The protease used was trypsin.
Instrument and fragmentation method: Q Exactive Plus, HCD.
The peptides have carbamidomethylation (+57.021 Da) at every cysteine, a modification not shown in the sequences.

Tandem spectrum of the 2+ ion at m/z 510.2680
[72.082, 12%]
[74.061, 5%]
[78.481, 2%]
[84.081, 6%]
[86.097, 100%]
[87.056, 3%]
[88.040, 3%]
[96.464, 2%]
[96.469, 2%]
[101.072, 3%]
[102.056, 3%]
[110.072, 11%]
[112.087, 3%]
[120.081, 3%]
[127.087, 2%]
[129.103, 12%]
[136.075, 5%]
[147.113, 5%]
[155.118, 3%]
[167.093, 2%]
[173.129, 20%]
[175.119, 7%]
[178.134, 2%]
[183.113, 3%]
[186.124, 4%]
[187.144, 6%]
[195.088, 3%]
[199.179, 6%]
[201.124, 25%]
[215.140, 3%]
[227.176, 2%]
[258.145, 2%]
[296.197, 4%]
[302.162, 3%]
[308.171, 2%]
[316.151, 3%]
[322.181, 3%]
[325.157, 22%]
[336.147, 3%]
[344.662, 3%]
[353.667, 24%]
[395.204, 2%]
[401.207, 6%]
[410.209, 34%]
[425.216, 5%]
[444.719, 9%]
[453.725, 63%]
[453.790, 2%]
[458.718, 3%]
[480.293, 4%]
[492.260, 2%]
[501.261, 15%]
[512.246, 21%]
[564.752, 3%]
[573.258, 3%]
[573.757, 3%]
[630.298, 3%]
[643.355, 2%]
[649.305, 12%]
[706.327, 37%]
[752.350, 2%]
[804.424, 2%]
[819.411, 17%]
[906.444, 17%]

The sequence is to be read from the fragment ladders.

The precursor has m/z 510.2680 and charge 2+, which gives a neutral mass of 1018.521 Da.

y series read C-terminus first; origin at water plus a proton (19.018):
y1 175.119: +156.101 = R
y3 425.216: +250.097 = a gap that fits S + Y (order open)
y4 512.246: +87.030 = S
y5 649.305: +137.059 = H
y6 706.327: +57.022 = G
y7 819.411: +113.084 = L/I
y8 906.444: +87.033 = S
From the end of the y ladder to the whole peptide (MH+): 113.08 = L/I

Partial sequence: LSLGHS[gap 250.097]R. L is written for L/I.

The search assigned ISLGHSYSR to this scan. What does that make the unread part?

Gap 250.097 -> YS (250.095)
Whole peptide: calculated 1018.520 Da, measured 1018.521.

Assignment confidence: 0.90
Other possibilities: LSLGHSYSR [0.10]
Ion assignments for the leading candidate:
y1: 175.119
y3: 425.216
y4: 512.246
y5: 649.305
y5++: 325.157
y6: 706.327
y6++: 353.667
y7: 819.411
y7++: 410.209
y8: 906.444
y8++: 453.725
b2: 201.124
y5-H2O++: 316.151
y6-H2O++: 344.662
y7-H2O++: 401.207
y8-H2O++: 444.719
b2-H2O: 183.113
b3-H2O: 296.197
a2: 173.129
precursor-H2O++: 501.261
int GH-CO: 167.093
int GH: 195.088
int SLG: 258.145
int LGH: 308.171
int SLGH: 395.204
Imm-L/I: 86.097
Imm-H: 110.072
Imm-R-NH3: 112.087
Imm-Y: 136.075